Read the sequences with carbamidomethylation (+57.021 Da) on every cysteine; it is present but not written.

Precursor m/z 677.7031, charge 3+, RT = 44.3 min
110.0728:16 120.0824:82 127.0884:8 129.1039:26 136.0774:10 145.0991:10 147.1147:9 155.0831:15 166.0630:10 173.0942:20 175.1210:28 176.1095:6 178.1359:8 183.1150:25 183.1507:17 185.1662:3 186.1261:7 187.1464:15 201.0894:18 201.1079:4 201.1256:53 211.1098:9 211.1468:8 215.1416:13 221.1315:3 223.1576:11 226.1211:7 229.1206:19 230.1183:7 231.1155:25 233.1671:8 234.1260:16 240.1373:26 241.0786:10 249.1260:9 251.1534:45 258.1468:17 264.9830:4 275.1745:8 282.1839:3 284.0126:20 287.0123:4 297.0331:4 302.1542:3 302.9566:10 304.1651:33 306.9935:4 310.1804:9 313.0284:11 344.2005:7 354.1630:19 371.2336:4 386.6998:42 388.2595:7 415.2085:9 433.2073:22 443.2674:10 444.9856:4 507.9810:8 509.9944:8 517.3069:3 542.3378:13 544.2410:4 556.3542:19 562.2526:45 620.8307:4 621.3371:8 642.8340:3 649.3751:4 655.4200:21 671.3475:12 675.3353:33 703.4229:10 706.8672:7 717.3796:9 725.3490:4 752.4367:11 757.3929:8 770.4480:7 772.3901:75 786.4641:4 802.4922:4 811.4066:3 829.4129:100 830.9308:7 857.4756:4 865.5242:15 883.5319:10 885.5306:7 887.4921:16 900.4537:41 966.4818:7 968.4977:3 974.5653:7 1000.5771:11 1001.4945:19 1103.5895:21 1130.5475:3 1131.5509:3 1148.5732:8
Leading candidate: [Carbamyl]-DLLKGSLLFTAGPLEEER
How sure: 0.65
Lower-ranked matches: DLLK[Carbamyl]GSLLFTAGPLEEER, 0.35
These differ only in where the modification sits.
From protein: Biliverdin reductase A (BLVRA, P53004); Location: 144-161; Taxon: Homo sapiens; Observed mass: 2030.087 Da
Explained peaks for the first candidate: imm. F at 120.08; int. GP-CO at 127.09; int. TA-CO at 145.10; int. GP at 155.08; int. TA at 173.09; y1 at 175.12; int. SL-H2O at 183.12; int. PL-CO at 183.15; int. KG at 186.13; int. SL at 201.13; int. PL at 211.15; int. FT-CO at 221.13; int. AGP at 226.12; int. FT-H2O at 231.12; int. GSL-H2O at 240.14; int. FT at 249.13; int. GSL at 258.15; y2 at 304.17; int. GSLL at 371.23; y6 2+ at 386.70; y7 2+ at 415.21; y3 at 433.21; y4-H2O at 544.24; y4 at 562.25; y5 at 675.34; b7-H2O at 752.44; b7 at 770.45; y6 at 772.39; y7-H2O at 811.41; y7 at 829.41; b8-H2O at 865.52; b8 at 883.53; y8 at 900.45; y9 at 1001.49; y10-H2O at 1130.55; y10-NH3 at 1131.55; y10 at 1148.57

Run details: The origin of the sample is Homo sapiens. Digestion enzyme: trypsin. Fragmentation was carried out by HCD.